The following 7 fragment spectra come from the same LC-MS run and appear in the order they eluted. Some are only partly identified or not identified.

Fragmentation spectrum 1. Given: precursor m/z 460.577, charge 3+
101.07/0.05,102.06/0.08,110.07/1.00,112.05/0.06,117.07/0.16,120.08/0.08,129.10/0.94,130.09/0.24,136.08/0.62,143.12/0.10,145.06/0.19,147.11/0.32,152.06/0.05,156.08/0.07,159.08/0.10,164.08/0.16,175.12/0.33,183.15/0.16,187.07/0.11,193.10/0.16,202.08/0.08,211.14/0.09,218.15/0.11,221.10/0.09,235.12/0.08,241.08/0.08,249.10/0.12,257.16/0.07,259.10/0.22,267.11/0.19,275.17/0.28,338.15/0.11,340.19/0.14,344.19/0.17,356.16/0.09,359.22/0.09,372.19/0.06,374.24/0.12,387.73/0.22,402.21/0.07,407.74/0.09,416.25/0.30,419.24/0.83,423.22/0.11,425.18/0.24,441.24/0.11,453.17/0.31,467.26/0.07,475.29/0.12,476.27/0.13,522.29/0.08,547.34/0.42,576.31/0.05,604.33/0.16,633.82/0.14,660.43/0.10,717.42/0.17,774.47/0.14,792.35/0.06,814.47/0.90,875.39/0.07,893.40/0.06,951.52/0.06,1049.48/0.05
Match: LN(deam)AEHPIETVGAK
Reliability: very strong, 99%
Alternative assignments: n/a
Matched peaks: 147.11 [y1]; 218.15 [y2]; 275.17 [y3]; 374.24 [y4]; 475.29 [y5]; 604.33 [y6]; 814.47 [y8]; 407.74 [y8²⁺]; 951.52 [y9]; 476.27 [y9²⁺]; 576.31 [y11²⁺]; 633.82 [y12²⁺]; 129.10 [y1-H2O]; 130.09 [y1-NH3]; 257.16 [y3-H2O]; 467.26 [y9-H2O²⁺]; 338.15 [internal-AEH]; 340.19 [internal-PIE]; 441.24 [internal-PIET]; 453.17 [internal-N(deam)AEH]; 102.06 [imm(E)]; 110.07 [imm(H)]

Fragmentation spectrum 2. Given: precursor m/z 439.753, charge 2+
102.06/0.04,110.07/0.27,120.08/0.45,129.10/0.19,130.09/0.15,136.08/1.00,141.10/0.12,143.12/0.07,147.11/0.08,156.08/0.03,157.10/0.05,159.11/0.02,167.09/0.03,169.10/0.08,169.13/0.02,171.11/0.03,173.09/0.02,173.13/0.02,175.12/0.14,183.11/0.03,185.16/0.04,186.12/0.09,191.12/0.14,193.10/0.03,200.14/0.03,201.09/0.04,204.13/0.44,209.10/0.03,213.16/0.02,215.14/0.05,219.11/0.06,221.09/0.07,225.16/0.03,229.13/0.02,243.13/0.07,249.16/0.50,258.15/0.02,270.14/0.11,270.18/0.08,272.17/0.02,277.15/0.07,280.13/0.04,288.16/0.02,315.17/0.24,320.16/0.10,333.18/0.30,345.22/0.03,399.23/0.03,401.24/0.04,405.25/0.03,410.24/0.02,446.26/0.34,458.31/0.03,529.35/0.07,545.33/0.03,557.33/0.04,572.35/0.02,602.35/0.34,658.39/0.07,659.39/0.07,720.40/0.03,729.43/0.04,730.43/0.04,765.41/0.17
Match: FAEAIVAR at M+2
Reliability: strong, 90%
Alternative assignments: n/a
Matched peaks: 175.12 [y1]; 345.22 [y3]; 458.31 [y4]; 529.35 [y5]; 658.39 [y6]; 729.43 [y7]; 219.11 [b2]; 229.13 [y2-NH3]; 191.12 [a2]; 320.16 [a3]; 102.06 [imm(E)]; 120.08 [imm(F)]; 659.39 [y6+i]; 730.43 [y7+i]

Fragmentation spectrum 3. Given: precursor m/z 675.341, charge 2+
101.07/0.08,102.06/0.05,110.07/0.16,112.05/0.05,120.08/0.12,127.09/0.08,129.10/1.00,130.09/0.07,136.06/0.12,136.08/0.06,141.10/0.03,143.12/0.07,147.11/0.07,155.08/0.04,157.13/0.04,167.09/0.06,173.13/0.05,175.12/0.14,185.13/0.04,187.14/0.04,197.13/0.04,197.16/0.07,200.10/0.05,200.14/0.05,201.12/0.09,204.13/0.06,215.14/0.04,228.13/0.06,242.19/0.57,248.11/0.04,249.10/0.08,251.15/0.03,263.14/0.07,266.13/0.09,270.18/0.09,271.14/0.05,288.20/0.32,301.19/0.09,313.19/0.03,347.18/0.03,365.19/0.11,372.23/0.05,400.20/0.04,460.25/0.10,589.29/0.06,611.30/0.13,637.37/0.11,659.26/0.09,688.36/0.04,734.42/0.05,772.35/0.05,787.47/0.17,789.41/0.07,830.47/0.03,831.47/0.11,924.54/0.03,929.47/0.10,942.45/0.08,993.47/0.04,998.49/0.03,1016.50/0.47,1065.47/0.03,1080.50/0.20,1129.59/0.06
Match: (cam)-VISGM(ox)TVEGDLR
Reliability: moderate, 75%
Alternative assignments: n/a
Matched peaks: 175.12 [y1]; 288.20 [y2]; 460.25 [y4]; 589.29 [y5]; 688.36 [y6]; 789.41 [y7]; 993.47 [y9]; 1080.50 [y10]; 270.18 [b2]; 929.47 [y9-CH4SO]; 1016.50 [y10-CH4SO]; 1129.59 [y11-CH4SO]; 129.10 [a1]; 242.19 [a2]; 173.13 [internal-IS-CO]; 201.12 [internal-IS]; 102.06 [imm(E)]

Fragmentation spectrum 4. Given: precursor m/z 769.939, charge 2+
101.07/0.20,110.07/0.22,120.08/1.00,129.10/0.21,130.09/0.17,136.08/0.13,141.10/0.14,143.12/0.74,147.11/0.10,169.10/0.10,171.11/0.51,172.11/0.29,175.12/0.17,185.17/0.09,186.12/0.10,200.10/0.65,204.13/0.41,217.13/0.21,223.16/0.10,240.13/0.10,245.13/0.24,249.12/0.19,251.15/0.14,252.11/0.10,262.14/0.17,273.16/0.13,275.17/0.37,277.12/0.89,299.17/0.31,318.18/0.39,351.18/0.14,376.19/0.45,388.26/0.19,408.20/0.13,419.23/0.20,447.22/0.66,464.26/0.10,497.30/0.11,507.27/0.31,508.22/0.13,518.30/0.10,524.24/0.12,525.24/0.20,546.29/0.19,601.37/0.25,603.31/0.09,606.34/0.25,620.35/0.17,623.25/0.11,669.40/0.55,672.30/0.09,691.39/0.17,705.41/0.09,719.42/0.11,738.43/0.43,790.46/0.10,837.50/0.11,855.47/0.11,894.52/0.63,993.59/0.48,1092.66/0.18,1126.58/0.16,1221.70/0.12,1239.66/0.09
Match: unidentified

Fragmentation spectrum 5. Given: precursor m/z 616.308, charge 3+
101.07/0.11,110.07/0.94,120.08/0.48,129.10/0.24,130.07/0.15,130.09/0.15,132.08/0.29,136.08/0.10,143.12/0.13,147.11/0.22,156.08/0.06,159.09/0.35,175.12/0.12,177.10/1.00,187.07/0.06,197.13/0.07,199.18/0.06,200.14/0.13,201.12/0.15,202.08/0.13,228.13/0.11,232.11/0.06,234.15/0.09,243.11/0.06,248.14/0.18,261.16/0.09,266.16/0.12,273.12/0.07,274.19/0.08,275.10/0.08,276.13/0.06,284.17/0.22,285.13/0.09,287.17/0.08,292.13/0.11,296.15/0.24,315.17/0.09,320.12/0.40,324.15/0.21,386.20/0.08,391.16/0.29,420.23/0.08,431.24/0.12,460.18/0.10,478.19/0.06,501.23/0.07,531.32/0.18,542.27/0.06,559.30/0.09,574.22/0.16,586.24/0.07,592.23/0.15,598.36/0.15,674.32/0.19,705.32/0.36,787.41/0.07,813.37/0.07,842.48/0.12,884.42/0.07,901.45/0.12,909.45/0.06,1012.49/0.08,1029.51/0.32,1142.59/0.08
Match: (cam)-FDASNLLGANIDQFHK
Reliability: moderate, 75%
Alternative assignments: n/a
Matched peaks: 147.11 [y1]; 284.17 [y2]; 431.24 [y3]; 559.30 [y4]; 674.32 [y5]; 787.41 [y6]; 901.45 [y7]; 1029.51 [y9]; 1142.59 [y10]; 320.12 [b2]; 391.16 [b3]; 478.19 [b4]; 592.23 [b5]; 705.32 [b6]; 129.10 [y1-H2O]; 130.09 [y1-NH3]; 266.16 [y2-H2O]; 542.27 [y4-NH3]; 884.42 [y7-NH3]; 1012.49 [y9-NH3]; 460.18 [b4-H2O]; 574.22 [b5-H2O]; 177.10 [a1]; 292.13 [a2]; 187.07 [internal-DA]; 200.14 [internal-NL-CO]; 202.08 [internal-SN]; 228.13 [internal-NL]; 243.11 [internal-GAN]; 248.14 [internal-QF-CO]; 276.13 [internal-QF]; 285.13 [internal-FH]; 315.17 [internal-SNL]; 386.20 [internal-ASNL]; 101.07 [imm(Q)]; 110.07 [imm(H)]; 120.08 [imm(F)]

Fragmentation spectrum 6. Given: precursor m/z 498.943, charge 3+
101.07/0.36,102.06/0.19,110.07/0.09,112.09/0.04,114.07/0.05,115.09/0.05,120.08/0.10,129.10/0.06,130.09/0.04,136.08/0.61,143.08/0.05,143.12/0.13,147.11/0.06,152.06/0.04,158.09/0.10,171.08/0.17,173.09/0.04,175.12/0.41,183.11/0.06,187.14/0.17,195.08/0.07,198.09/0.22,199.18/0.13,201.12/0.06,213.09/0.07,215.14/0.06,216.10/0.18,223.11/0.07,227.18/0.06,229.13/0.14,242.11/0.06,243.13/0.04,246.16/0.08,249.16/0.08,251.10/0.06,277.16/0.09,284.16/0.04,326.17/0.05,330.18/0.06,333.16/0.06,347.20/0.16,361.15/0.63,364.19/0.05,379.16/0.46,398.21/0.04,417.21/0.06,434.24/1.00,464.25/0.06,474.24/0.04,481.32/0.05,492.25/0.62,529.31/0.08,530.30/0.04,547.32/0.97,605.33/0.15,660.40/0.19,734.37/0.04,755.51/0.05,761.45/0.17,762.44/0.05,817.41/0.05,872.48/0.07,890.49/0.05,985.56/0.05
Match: (cam)-ASYLIETLLSTAR
Reliability: moderate, 75%
Alternative assignments: n/a
Matched peaks: 175.12 [y1]; 246.16 [y2]; 347.20 [y3]; 434.24 [y4]; 547.32 [y5]; 660.40 [y6]; 761.45 [y7]; 890.49 [y8]; 216.10 [b2]; 379.16 [b3]; 492.25 [b4]; 605.33 [b5]; 734.37 [b6]; 158.09 [y1-NH3]; 229.13 [y2-NH3]; 330.18 [y3-NH3]; 417.21 [y4-NH3]; 529.31 [y5-H2O]; 530.30 [y5-NH3]; 872.48 [y8-H2O]; 198.09 [b2-H2O]; 361.15 [b3-H2O]; 474.24 [b4-H2O]; 817.41 [b7-H2O]; 101.07 [a1]; 464.25 [a4]; 173.09 [internal-TA]; 183.11 [internal-LS-H2O]; 187.14 [internal-TL-CO]; 199.18 [internal-LI-CO]; 201.12 [internal-LS]; 215.14 [internal-TL]; 223.11 [internal-SY-CO]; 227.18 [internal-LI]; 243.13 [internal-IE]; 249.16 [internal-YL-CO]; 251.10 [internal-SY]; 277.16 [internal-YL]; 364.19 [internal-SYL]; 102.06 [imm(E)]; 112.09 [imm(R-NH3)]; 136.08 [imm(Y)]

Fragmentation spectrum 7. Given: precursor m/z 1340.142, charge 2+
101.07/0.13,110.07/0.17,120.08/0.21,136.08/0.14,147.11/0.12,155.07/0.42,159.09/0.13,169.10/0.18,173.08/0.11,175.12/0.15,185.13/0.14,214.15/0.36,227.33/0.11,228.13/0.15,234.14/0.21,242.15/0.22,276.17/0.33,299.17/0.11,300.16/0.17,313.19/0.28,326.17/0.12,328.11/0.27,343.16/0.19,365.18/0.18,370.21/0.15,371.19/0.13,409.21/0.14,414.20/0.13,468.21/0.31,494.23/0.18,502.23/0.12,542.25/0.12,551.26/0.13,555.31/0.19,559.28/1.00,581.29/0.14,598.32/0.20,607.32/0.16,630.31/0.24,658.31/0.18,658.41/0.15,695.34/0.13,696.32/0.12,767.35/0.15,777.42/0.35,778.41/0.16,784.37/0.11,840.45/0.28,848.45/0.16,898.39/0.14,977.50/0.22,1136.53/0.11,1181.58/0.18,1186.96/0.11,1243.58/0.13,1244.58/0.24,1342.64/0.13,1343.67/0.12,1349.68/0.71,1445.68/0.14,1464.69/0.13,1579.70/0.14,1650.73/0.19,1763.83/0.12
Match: AALDNLDAMLADDPAGFEAGLLEMSK at M+1
Reliability: strong, 90%
Alternative assignments: n/a
Matched peaks: 147.11 [y1]; 234.14 [y2]; 365.18 [y3]; 494.23 [y4]; 607.32 [y5]; 777.42 [y7]; 848.45 [y8]; 977.50 [y9]; 1181.58 [y11]; 1349.68 [y13]; 1464.69 [y14]; 1579.70 [y15]; 1763.83 [y17]; 371.19 [b4]; 598.32 [b6]; 468.21 [b5-NH3]; 581.29 [b6-NH3]; 695.34 [b7-H2O]; 696.32 [b7-NH3]; 767.35 [b8-NH3]; 898.39 [b9-NH3]; 242.15 [internal-AGL]; 300.16 [internal-ALD]; 328.11 [internal-DDP]; 343.16 [internal-LDN]; 414.20 [internal-ALDN]; 502.23 [internal-PAGFE]; 120.08 [imm(F)]

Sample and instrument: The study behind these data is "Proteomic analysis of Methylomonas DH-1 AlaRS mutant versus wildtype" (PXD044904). The sample originates from Methylomonas sp. Conditions of this sample: strain: DH-1; material: cells; medium: nitrate mineral salts medium with 20% methane. The digest was prepared with trypsin. MS/MS on Q Exactive Plus, fragmentation by HCD.